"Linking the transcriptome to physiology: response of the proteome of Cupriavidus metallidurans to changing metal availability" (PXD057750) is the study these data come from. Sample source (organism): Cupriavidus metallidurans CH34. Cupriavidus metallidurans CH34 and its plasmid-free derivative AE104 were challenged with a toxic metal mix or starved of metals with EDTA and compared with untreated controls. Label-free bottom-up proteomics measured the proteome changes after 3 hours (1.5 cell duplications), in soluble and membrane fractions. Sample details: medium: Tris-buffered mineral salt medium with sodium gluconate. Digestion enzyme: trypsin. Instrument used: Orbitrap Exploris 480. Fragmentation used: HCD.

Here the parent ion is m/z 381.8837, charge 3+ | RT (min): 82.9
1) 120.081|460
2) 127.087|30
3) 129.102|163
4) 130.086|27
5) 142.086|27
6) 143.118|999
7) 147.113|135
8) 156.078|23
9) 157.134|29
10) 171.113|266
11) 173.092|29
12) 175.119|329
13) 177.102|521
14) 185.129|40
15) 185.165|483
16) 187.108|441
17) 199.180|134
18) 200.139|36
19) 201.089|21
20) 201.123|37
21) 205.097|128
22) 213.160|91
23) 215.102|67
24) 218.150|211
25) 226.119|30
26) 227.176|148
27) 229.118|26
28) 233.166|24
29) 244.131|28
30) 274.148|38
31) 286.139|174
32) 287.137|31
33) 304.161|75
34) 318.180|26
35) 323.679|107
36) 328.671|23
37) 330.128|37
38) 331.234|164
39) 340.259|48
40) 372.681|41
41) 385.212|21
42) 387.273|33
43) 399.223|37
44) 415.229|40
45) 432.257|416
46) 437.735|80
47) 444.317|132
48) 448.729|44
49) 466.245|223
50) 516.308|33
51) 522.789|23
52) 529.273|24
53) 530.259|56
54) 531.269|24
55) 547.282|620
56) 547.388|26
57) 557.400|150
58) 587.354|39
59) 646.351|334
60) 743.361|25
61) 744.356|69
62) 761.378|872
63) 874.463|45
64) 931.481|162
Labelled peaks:
- y1, 175.119
- y2, 304.161
- y3, 432.257
- y4, 547.282
- y4++, 274.148
- y5, 646.351
- y5++, 323.679
- y6, 761.378
- y7, 874.463
- y7++, 437.735
- y8, 931.481
- y8++, 466.245
- y9++, 522.789
- b2, 213.160
- y2-NH3, 287.137
- y3-NH3, 415.229
- y4-H2O, 529.273
- y4-NH3, 530.259
- y6-H2O, 743.361
- y6-NH3, 744.356
- y6-NH3++, 372.681
- a2, 185.165
- internal-LG-CO, 143.118
- internal-LG, 171.113
- internal-DV-CO, 187.108
- internal-ID-CO, 201.123
- internal-DV, 215.102
- internal-ID, 229.118
- internal-DK, 244.131
- internal-GID, 286.139
- internal-DVD, 330.128
- internal-LGID, 399.223
Proposed peptide: VLGIDVDKER
Estimated confidence: 0.99
Other candidates: none found
Modified residues: none | Elemental formula: C49H86N14O17 | Mass error: -0.2 ppm | Intensity explained: 68% | Backbone bonds with an ion: 9 of 9 | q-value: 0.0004 | Species: Cupriavidus metallidurans | Precursor neutral mass: 1142.629 Da | Termini: one end was not made by the enzyme | Order not fixed by the main ion series: none